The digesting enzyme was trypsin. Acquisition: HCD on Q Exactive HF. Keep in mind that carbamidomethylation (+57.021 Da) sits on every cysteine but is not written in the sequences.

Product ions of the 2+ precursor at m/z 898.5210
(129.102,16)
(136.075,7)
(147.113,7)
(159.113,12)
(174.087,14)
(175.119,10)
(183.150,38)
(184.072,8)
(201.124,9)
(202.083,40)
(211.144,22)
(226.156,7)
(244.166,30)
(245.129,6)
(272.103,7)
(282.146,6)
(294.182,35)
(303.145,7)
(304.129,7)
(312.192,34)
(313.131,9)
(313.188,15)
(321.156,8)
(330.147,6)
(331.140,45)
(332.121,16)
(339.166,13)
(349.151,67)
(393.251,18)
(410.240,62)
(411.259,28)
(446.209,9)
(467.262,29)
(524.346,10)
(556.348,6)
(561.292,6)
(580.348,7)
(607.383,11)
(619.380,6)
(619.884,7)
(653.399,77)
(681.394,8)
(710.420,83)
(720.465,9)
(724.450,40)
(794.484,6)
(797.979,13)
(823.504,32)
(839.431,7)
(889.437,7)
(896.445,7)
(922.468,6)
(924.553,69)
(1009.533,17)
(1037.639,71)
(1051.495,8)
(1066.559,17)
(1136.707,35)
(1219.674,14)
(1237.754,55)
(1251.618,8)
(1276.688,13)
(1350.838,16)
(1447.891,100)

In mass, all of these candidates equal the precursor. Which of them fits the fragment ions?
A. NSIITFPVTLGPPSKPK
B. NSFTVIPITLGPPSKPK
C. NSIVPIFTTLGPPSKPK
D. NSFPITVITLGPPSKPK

Result: D, NSFPITVITLGPPSKPK. b and y ions that find a matching peak: 9 for A, 13 for B, 9 for C and 18 for D.

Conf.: 0.99
Identified fragments: 129.102 [y1-H2O], 147.113 [y1], 174.087 [a2], 183.150 [int(PI-CO)], 184.072 [b2-H2O], 201.124 [int(TV)], 202.083 [b2], 211.144 [int(PI)], 226.156 [y2-H2O], 244.166 [y2], 245.129 [int(FP)], 282.146 [int(PPS)], 294.182 [int(PIT-H2O)], 312.192 [int(PIT)], 313.188 [int(PSK)], 321.156 [a3], 331.140 [b3-H2O], 332.121 [b3-NH3], 339.166 [int(GPPS)], 349.151 [b3], 410.240 [int(PPSK)], 411.259 [int(PITV)], 446.209 [b4], 524.346 [int(PITVI)], 556.348 [y5], 619.380 [y12^2], 619.884 [y12^2 iso1], 653.399 [y6], 710.420 [y7], 724.450 [y14^2], 797.979 [y15^2], 823.504 [y8], 924.553 [y9], 1037.639 [y10], 1136.707 [y11], 1237.754 [y12], 1350.838 [y13], 1447.891 [y14]